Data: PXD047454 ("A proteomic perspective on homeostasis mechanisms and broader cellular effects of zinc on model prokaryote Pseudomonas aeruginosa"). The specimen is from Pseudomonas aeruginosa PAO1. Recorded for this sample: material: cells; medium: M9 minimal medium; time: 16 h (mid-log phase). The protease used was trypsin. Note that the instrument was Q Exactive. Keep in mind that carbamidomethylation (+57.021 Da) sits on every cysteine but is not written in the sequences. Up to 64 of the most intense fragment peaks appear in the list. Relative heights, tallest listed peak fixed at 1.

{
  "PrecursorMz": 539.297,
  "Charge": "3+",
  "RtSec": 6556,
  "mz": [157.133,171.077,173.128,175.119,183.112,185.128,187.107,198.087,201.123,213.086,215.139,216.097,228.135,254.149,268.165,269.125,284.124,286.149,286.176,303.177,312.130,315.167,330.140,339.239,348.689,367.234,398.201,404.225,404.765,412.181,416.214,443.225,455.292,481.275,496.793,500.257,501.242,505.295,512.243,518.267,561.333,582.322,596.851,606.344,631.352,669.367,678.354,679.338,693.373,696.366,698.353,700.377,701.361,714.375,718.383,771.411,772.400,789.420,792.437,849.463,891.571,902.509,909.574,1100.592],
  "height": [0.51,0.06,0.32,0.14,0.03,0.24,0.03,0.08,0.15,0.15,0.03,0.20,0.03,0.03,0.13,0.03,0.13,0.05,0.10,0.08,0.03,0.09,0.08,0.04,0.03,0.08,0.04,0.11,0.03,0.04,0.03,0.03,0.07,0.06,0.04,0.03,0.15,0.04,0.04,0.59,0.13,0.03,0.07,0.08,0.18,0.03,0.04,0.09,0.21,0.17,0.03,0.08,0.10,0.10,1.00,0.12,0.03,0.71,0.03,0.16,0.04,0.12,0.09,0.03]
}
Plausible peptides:
1. ALTVNTNIASLNTQR	0.99
Mods: none | Formula: C67H118N22O24 | Calculated monoisotopic mass: 1614.8689 Da | Explained intensity: 77% | Backbone bonds with an ion: 10 of 14 | Protein's organism: Pseudomonas aeruginosa | Observed mass: 1614.869 Da | Residues whose order the peaks leave open: A1-L2, V4-N7
Matched peaks:
  157.133 a2
  173.128 int(TV-CO)
  175.119 y1
  183.112 int(TV-H2O)
  185.128 b2
  198.087 int(NT-H2O)
  201.123 int(TV)
  215.139 int(LT)
  216.097 int(NT)
  228.135 int(NI)
  268.165 b3-H2O
  286.149 y2-NH3
  286.176 b3
  303.177 y2
  312.130 int(NTN-H2O)
  315.167 int(TVN)
  330.140 int(NTN)
  367.234 b4-H2O
  404.225 y3
  416.214 int(TVNT)
  443.225 int(NTNI)
  481.275 b5-H2O
  500.257 y4-H2O
  501.242 y4-NH3
  518.267 y4
  582.322 b6-H2O
  631.352 y5
  696.366 b7-H2O
  700.377 y6-H2O
  701.361 y6-NH3
  714.375 b7
  718.383 y6
  771.411 y7-H2O
  772.400 y7-NH3
  789.420 y7
  902.509 y8